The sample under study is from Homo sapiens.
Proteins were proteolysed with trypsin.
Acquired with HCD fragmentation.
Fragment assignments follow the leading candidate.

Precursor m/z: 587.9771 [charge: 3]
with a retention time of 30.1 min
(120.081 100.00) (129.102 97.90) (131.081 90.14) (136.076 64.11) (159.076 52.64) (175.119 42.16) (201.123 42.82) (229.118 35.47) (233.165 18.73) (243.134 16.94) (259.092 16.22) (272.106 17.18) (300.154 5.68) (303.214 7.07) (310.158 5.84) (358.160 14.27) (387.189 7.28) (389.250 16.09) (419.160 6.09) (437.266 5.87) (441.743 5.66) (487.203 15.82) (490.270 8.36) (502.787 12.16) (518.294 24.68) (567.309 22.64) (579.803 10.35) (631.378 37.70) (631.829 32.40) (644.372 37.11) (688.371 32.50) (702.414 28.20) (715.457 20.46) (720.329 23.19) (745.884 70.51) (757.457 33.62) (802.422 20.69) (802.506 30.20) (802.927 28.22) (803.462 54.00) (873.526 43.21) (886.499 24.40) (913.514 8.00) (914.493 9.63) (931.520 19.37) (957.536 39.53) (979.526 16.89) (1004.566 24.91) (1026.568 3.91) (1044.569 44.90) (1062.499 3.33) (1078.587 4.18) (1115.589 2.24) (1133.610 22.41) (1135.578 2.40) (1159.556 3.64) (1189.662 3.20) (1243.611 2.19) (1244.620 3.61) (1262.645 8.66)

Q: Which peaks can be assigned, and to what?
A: 303.214 y2, 715.457 y6, 873.526 y8, 437.266 y8^2, 1004.566 y9, 502.787 y9^2, 1133.610 y10, 567.309 y10^2, 1262.645 y11, 631.829 y11^2, 688.371 y12^2, 745.884 y13^2, 802.422 y14^2, 159.076 b2, 387.189 b4, 129.102 y1-H2O, 1115.589 y10-H2O, 131.081 a2, 300.154 internal AID, 358.160 internal DLE, 419.160 internal EMAS, 487.203 internal DLEE, 802.927 y14^2 isotope

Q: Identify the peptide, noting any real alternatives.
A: SAIDLEEMASGLNKRK, firm

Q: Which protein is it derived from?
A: Signal recognition particle subunit SRP54 (SRP54, P61011), residues 58 to 73.